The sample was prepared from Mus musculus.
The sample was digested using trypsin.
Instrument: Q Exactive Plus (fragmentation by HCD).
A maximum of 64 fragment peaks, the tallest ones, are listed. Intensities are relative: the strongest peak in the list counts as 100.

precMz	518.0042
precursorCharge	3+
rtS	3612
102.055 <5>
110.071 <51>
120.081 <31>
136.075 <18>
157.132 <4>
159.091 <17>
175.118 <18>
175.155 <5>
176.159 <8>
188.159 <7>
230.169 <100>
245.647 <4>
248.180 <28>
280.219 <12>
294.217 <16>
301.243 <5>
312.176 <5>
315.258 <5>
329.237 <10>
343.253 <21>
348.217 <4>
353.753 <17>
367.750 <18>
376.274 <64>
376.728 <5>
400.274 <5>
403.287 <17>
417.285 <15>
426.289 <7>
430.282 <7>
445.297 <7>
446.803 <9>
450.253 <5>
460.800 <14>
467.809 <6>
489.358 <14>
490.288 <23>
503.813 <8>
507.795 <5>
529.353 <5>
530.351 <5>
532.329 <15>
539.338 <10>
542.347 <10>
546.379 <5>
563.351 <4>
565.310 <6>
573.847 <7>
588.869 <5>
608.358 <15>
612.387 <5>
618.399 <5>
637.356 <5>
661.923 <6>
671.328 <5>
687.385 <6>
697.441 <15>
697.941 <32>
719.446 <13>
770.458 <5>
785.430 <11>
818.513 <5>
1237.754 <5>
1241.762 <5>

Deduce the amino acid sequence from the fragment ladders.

With m/z 518.0042 and charge 3+, the precursor has a neutral mass of 1550.991 Da.

Stepping through the y ions from the C-terminus, beginning from water plus a proton (19.018):
y1 376.274: +357.256 = K(+229.16)
y2 489.358: +113.084 = L/I
y3 618.399: +129.041 = E
y4 719.446: +101.047 = T
y5 818.513: +99.067 = V
Beyond the last y ion, up to the whole peptide (MH+): 733.49 = possibly F + K(+229.16), after taking off the terminal +229.16

Result: (733.49 Da)VTELK[TMT6plex], incomplete where a mass is shown. Leu and Ile weigh the same, so both are written L.

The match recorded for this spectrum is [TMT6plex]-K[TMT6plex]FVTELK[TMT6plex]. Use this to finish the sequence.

733.49: [TMT6plex]-K[TMT6plex]F, 733.489 by calculation
Whole peptide: calculated 1551.000 Da, measured 1550.991.

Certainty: 99%
Fragment assignments:
376.27 → y1
489.36 → y2
618.40 → y3
719.45 → y4
818.51 → y5
294.22 → b1^2
367.75 → b2^2
417.29 → b3^2
467.81 → b4^2
532.33 → b5^2
588.87 → b6^2
102.06 → immonium E
120.08 → immonium F
230.17 → intact tag